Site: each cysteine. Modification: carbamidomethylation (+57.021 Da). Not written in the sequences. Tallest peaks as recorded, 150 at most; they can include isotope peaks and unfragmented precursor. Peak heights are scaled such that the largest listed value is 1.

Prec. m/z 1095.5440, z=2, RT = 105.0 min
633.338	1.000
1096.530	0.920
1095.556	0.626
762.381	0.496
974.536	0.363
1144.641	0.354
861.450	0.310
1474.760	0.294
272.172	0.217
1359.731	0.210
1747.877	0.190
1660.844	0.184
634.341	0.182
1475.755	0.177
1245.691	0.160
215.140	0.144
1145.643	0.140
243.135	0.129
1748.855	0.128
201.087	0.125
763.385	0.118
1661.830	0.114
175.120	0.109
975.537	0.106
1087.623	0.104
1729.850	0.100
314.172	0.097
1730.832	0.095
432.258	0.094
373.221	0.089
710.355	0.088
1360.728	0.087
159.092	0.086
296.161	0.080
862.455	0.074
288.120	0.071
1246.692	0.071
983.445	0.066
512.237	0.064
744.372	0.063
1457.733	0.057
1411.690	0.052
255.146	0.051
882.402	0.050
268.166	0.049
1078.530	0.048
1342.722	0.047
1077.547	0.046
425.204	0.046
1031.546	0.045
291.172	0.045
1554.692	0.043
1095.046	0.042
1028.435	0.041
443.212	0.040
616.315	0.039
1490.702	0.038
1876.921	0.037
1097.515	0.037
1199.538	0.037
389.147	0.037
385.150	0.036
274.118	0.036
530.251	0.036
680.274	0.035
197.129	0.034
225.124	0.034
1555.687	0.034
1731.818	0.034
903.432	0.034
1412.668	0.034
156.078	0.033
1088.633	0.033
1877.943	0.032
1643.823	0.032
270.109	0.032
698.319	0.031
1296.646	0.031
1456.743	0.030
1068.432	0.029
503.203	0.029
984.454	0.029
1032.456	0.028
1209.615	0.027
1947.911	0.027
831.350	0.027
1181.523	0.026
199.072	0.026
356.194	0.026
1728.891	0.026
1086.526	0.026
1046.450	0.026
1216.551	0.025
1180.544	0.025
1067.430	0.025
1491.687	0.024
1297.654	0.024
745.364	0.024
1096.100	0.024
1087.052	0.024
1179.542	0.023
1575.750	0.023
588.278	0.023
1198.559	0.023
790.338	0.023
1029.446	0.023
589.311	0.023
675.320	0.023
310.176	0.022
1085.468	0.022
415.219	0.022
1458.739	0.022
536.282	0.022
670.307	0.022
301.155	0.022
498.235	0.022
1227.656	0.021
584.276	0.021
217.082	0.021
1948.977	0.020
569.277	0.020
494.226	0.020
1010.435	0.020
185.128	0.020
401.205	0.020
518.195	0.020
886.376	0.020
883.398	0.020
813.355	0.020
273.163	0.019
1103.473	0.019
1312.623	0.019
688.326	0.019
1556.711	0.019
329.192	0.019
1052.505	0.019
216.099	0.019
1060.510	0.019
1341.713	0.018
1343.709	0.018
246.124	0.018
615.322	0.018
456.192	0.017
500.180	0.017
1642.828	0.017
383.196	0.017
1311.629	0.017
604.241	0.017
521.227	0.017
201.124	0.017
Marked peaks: 175.12 y1 | 272.17 y2 | 373.22 y3 | 536.28 y4 | 633.34 y5 | 762.38 y6 | 861.45 y7 | 974.54 y8 | 1087.62 y9 | 1144.64 y10 | 1245.69 y11 | 1359.73 y12 | 1474.76 y13 | 1660.84 y14 | 1747.88 y15 | 1876.92 y16 | 243.14 b2 | 314.17 b3 | 443.21 b4 | 530.25 b5 | 831.35 b7 | 1046.45 b9 | 1103.47 b10 | 1216.55 b11 | 255.15 y2-NH3 | 356.19 y3-NH3 | 615.32 y5-H2O | 616.32 y5-NH3 | 744.37 y6-H2O | 1341.71 y12-H2O | 1456.74 y13-H2O | 1457.73 y13-NH3 | 1642.83 y14-H2O | 1643.82 y14-NH3 | 1729.85 y15-H2O | 1730.83 y15-NH3 | 225.12 b2-H2O | 296.16 b3-H2O | 425.20 b4-H2O | 512.24 b5-H2O | 698.32 b6-H2O | 1028.44 b9-H2O | 1085.47 b10-H2O | 1311.63 b12-H2O | 1312.62 b12-NH3 | 1411.69 b13-NH3 | 215.14 a2 | 415.22 a4 | 185.13 internal LA | 199.07 internal ES-H2O | 201.09 internal AE | 216.10 internal NT | 217.08 internal ES | 246.12 internal SW-CO | 270.11 internal AES-H2O | 274.12 internal SW | 288.12 internal AES | 389.15 internal SWD | 401.21 internal LAES | 159.09 W immonium | 634.34 y5 M+1 | 763.39 y6 M+1 | 862.46 y7 M+1 | 975.54 y8 M+1 | 1029.45 b9-H2O M+1 | 1088.63 y9 M+1 | 1145.64 y10 M+1 | 1246.69 y11 M+1 | 1360.73 y12 M+1 | 1458.74 y13-NH3 M+1 | 1475.76 y13 M+1
Peptide call: ELAESWDNTGLLVEPYTPR
Match confidence: near certain, 99%
Modified residues: none; Molecular formula: C98H148N24O33; Calculated monoisotopic mass: 2189.0641 Da; Error: +4.3 ppm; Explained intensity: 64%; Order not fixed by the main ion series: E1-L2

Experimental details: Origin (species): Bombyx mori. Recorded for this sample: material: whole animal; time: pupa, day 3 post-pupation; stage: pupa. Digestion was done with trypsin. MS instrument: Orbitrap Exploris 480 | fragmentation: HCD.